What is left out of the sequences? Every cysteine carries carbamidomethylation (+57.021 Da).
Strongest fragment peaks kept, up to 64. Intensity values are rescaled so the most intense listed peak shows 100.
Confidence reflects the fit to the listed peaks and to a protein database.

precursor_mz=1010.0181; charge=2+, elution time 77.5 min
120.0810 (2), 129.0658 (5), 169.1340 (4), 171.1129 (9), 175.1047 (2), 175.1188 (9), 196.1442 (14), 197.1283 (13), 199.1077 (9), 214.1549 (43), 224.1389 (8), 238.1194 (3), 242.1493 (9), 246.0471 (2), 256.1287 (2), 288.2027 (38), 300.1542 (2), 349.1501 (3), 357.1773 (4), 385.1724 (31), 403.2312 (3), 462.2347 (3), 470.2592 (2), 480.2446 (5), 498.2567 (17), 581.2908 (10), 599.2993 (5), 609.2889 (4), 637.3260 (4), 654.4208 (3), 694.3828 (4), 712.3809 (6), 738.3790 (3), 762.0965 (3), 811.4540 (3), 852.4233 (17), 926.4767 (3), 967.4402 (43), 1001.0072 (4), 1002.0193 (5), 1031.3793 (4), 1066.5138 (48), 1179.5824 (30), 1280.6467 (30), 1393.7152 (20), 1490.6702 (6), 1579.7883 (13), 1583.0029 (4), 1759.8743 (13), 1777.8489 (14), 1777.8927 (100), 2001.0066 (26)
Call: QIPTGELTLVDNTAYDLR
Certainty: 0.99
Runners-up: none
Error: -5.1 ppm
Share of listed intensity explained: 80%
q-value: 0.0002
Precursor neutral mass: 2018.022 Da
Peak assignments:
| m/z | ion |
|---|---|
| 171.1129 | int. PT-28 |
| 175.1188 | y1 |
| 199.1077 | int. PT |
| 214.1549 | a2 |
| 224.1389 | b2-18 |
| 238.1194 | int. PTG-18 |
| 242.1493 | b2 |
| 256.1287 | int. PTG |
| 288.2027 | y2 |
| 300.1542 | int. GEL |
| 385.1724 | int. PTGE |
| 403.2312 | y3 |
| 480.2446 | b5-17 |
| 498.2567 | int. PTGEL |
| 581.2908 | y10-18(2+) |
| 599.2993 | int. PTGELT |
| 609.2889 | b6-17 |
| 637.3260 | y5 |
| 738.3790 | y6 |
| 852.4233 | y7 |
| 967.4402 | y8 |
| 1001.0072 | precursor-18(2+) |
| 1066.5138 | y9 |
| 1179.5824 | y10 |
| 1280.6467 | y11 |
| 1393.7152 | y12 |
| 1579.7883 | y14 |
| 1759.8743 | y16-18 |
| 1777.8927 | y16 |

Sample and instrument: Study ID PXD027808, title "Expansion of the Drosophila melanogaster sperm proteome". In terms of species, the sample is from Drosophila melanogaster. Proteomic analysis of sperm isolated from seminal vesicles of Drosophila melanogaster males to expand the sperm proteome. Sperm came from 7-day-old virgin and mated males, about 300 males pooled per replicate, with two biological replicates per condition planned. Conditions of this sample: strain: w1118; material: sperm from seminal vesicles; time: 7 days old; medium: cornmeal medium. Proteins were cut into peptides with trypsin. The mass spectrometer was Q Exactive.